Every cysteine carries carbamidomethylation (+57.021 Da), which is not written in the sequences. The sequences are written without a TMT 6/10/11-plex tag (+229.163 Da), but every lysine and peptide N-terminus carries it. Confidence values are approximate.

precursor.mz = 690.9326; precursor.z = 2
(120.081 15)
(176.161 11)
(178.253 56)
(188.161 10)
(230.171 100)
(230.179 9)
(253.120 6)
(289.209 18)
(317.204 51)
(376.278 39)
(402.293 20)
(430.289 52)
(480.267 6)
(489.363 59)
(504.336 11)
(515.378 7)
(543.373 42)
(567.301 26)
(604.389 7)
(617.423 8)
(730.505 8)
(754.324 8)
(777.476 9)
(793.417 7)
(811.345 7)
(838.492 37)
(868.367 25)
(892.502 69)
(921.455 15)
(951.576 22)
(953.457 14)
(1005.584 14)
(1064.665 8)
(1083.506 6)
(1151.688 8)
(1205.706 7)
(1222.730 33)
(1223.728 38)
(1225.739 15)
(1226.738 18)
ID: SLLFSDIK (50%); alternatively SLIFSDLK (50%)
I/L variants: identical fragment masses.
Measured neutral mass: 1379.851 Da
Labelled peaks (top candidate): 376.28 (y1+), 489.36 (y2+), 604.39 (y3+), 838.49 (y5+), 951.58 (y6+), 1064.67 (y7+), 317.20 (b1+), 430.29 (b2+), 543.37 (b3+), 777.48 (b5+), 892.50 (b6+), 1005.58 (b7+), 289.21 (a1+), 402.29 (a2+), 515.38 (a3+), 120.08 (imm. F), 230.17 (cleaved tag)

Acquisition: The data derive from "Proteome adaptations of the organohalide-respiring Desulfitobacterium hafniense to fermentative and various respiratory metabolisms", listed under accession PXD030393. The biological material was derived from Desulfitobacterium hafniense DCB-2. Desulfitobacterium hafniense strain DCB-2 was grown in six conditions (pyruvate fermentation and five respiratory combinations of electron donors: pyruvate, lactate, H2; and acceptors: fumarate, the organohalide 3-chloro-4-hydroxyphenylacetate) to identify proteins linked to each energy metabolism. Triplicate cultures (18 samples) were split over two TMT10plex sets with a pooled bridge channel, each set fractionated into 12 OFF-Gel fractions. Recorded for this sample: strain: DCB-2; material: cells; extract: OFF-Gel peptide fraction; fraction: 06. Digestion protease: trypsin. Instrument: Orbitrap Fusion Lumos; fragmentation: HCD.